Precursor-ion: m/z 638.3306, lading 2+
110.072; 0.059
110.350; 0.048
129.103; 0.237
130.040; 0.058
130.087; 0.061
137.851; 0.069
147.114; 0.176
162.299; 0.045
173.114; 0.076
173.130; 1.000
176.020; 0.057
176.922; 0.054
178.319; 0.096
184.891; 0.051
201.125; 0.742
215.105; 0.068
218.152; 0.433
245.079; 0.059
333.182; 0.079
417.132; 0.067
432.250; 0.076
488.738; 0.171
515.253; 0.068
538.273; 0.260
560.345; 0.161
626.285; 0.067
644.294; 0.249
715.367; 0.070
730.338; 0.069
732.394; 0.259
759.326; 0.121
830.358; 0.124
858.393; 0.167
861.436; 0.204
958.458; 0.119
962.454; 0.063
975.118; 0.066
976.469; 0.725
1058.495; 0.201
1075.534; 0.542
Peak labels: 129.103: y1-H2O; 130.087: y1-NH3; 147.114: y1; 173.130: a2; 201.125: b2; 215.105: int(VD); 218.152: y2; 245.079: int(DQ[Deamidated]); 333.182: y3; 417.132: int(DQ[Deamidated]GD); 432.250: y4; 488.738: y9++; 538.273: y10++; 560.345: y5; 715.367: y7-NH3; 732.394: y7; 861.436: y8; 958.458: y9-H2O; 976.469: y9; 1058.495: b10; 1075.534: y10
Rank 1: SLVDQ[Deamidated]GDKVDAK
Confidence: confident
PTMs: deamidation on Q5; Error: +8.8 ppm; Share of listed intensity explained: 78%; Bond coverage: 9 of 11; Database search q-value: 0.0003; Neutral mass: 1274.647 Da

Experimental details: Enzyme: trypsin. Acquisition: HCD on Orbitrap Fusion Lumos.